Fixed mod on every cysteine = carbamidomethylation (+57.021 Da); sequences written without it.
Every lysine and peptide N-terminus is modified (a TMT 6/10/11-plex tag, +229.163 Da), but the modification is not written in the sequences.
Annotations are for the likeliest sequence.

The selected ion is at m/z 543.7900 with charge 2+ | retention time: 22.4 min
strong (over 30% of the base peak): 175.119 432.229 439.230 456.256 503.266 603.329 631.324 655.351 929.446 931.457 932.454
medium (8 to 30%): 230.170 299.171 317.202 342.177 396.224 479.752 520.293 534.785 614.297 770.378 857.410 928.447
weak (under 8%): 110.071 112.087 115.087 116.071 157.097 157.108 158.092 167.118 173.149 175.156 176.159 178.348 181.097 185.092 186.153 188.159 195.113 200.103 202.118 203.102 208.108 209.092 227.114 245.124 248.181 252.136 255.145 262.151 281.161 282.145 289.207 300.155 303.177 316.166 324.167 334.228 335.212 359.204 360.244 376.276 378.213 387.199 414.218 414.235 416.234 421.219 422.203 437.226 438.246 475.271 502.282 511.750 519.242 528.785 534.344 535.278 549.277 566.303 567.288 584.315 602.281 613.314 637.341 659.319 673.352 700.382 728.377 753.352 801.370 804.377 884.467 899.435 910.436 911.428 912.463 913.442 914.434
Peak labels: y1 at 175.119; y2 at 262.151; y3 at 359.204; y4 at 456.256; y5 at 584.315; y6 at 655.351; y7 at 770.378; b1 at 317.202; b2 at 432.229; b3 at 503.266; b4 at 631.324; b5 at 728.377; b7 at 912.463; y1-H2O at 157.108; y1-NH3 at 158.092; y2-NH3 at 245.124; y3-NH3 at 342.177; y4-H2O at 438.246; y4-NH3 at 439.230; y5-H2O at 566.303; y5-NH3 at 567.288; y6-H2O at 637.341; y7-NH3 at 753.352; b2-H2O at 414.218; b4-H2O at 613.314; b4-NH3 at 614.297; a1 at 289.207; a3 at 475.271; a4 at 603.329; a5 at 700.382; a7 at 884.467; precursor-H2O^2+ at 534.785; precursor-NH3^2+ at 535.278; int. PS-CO at 157.097; int. PP-CO at 167.118; int. PS at 185.092; int. PP at 195.113; int. AQ at 200.103; int. PPS at 282.145; imm. R-NH3 at 112.087; cleaved tag at 230.170
Putative peptide: SDAQPPSR (confidence 0.99)
Modified residues: only the fixed ones; Calculated mass: 1085.5668 Da; Intensity explained: 63%; Precursor neutral mass: 1085.565 Da

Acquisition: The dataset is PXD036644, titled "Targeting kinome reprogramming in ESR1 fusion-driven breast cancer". The study covers Homo sapiens and Mus musculus. The study profiles proteome, phosphoproteome and enriched kinome of estrogen receptor-positive breast cancer patient-derived xenograft tumors, including ESR1 fusion-driven models, to find kinase reprogramming that could be targeted. Tumors were compared in multiplexed TMT experiments with deep fractionation and by targeted kinobead assays. Sample details: material: patient-derived xenograft tumor; clinical group: ER-positive breast cancer; fraction: 05. The peptides result from digestion with trypsin. Instrument and fragmentation method: LTQ Orbitrap, HCD.